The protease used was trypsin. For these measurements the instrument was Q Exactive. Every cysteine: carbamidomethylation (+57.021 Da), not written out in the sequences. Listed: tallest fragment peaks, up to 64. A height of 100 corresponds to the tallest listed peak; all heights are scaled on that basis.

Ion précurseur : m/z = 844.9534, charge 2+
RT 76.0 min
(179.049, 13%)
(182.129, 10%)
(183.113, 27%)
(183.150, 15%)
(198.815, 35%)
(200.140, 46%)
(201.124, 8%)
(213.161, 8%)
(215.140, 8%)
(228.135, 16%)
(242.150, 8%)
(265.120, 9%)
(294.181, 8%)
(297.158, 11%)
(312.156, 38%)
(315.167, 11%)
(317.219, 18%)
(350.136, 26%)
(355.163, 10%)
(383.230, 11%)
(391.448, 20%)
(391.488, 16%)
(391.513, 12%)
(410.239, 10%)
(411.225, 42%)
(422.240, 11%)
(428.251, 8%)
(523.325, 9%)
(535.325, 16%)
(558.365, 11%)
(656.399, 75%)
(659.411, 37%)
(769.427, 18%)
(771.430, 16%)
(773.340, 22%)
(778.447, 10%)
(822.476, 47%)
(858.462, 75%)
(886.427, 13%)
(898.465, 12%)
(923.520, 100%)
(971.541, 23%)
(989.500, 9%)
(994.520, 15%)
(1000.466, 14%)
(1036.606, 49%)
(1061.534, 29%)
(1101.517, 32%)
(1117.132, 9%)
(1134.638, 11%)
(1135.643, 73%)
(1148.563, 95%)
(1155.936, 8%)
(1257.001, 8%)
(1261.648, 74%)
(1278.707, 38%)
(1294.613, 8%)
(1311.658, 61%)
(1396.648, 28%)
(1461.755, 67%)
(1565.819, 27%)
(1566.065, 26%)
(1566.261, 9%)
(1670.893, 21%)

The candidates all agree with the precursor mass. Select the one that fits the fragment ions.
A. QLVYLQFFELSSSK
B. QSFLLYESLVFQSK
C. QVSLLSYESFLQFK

C - QVSLLSYESFLQFK. Looking at matched b and y ions, we get 1 for A, 0 for B and 12 for C.

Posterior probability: 0.99
Fragment matches: 200.140: a2+; 228.135: b2+; 294.181: y2+; 297.158: b3-H2O+; 315.167: b3+; 410.239: b4-H2O+; 411.225: b4-NH3+; 422.240: y3+; 428.251: b4+; 523.325: b5-H2O+; 535.325: y4+; 769.427: y6+; 898.465: y7+; 989.500: b9-H2O+; 1061.534: y8+; 1148.563: y9+; 1261.648: y10+; 1461.755: y12+